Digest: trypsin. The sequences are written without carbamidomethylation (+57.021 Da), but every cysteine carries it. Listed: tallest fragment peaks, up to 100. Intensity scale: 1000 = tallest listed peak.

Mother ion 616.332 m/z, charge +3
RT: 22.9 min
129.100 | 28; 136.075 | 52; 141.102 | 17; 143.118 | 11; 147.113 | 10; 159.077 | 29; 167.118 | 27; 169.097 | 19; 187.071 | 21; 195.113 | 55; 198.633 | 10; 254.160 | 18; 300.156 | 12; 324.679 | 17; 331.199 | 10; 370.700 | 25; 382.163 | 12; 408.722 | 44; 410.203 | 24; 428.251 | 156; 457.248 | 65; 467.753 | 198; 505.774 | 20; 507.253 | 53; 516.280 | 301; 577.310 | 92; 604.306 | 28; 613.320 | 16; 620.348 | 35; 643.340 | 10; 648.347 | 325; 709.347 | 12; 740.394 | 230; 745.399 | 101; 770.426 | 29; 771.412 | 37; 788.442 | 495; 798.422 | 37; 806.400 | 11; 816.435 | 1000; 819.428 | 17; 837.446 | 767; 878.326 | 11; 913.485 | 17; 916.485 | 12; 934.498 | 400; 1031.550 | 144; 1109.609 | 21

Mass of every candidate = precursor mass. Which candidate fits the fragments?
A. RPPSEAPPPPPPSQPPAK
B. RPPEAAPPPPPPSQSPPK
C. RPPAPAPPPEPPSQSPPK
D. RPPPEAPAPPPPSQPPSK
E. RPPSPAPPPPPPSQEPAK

RPPPEAPAPPPPSQPPSK, choice D.

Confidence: 0.99
Fragment assignments: int(AP-28) (141.10), y1 (147.11), int(PP-28) (167.12), int(AP) (169.10), int(PP) (195.11), b2 (254.16), b6^2 (324.68), y3 (331.20), y7^2 (370.70), b8^2 (408.72), int(PPSQ) (410.20), y4 (428.25), b9^2 (457.25), y9^2 (467.75), b10^2 (505.77), int(PPPSQ) (507.25), y10^2 (516.28), b5 (577.31), int(PPPPSQ) (604.31), a6 (620.35), y6 (643.34), b6 (648.35), y7 (740.39), b7 (745.40), a8 (788.44), b8-18 (798.42), b8 (816.44), y8-18 (819.43), y8 (837.45), b9 (913.49), y9-18 (916.49), y9 (934.50), y10 (1031.55)